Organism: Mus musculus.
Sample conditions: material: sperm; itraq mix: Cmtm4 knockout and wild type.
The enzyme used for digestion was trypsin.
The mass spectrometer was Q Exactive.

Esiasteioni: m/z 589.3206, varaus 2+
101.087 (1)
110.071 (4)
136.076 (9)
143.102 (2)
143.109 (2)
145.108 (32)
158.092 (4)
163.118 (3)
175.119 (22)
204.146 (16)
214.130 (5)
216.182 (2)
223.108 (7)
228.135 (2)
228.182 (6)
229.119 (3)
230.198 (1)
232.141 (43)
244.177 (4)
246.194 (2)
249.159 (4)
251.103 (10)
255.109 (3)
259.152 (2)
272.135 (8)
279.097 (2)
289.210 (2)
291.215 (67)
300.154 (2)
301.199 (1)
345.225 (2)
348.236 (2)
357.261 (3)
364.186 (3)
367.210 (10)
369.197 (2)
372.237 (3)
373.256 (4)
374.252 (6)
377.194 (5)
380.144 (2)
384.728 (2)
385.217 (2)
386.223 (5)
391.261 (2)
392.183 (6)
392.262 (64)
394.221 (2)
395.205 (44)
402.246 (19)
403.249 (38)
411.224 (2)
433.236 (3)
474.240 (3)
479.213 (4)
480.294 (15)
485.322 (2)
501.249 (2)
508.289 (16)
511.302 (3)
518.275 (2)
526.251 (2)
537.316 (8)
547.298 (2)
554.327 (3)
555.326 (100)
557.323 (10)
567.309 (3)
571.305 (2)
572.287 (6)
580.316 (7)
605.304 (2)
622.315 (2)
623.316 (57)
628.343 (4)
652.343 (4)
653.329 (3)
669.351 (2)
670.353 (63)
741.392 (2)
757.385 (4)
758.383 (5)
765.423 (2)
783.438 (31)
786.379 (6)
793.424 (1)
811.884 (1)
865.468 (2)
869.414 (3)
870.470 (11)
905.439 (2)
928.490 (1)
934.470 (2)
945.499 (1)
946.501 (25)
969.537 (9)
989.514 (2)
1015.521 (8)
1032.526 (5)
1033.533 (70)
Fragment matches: y1 (291.215), y2 (392.262), y3 (555.326), y4 (670.353), y5 (783.438), y6 (946.501), b1 (232.141), b2 (395.205), b3 (508.289), b4 (623.316), b5 (786.379), y2-H2O (374.252), y3-H2O (537.316), y4-H2O (652.343), y4-NH3 (653.329), y5-H2O (765.423), y6-H2O (928.490), b2-H2O (377.194), b4-H2O (605.304), b6-H2O (869.414), a1 (204.146), a2 (367.210), a3 (480.294), a5 (758.383), parent-H2O++ (580.316), internal-ID (229.119), internal-DY-CO (251.103), internal-DY (279.097), internal-DYT (380.144), internal-YID (392.183), Y immonium (136.076), tag ion (145.108)
Best hit: [iTRAQ4plex]-SYIDYTK[iTRAQ4plex], 99%
Mods: an iTRAQ 4-plex tag on the N-terminus and an iTRAQ 4-plex tag on K7
Precursor error: -0.3 ppm
Backbone bonds with an ion: 6 of 6
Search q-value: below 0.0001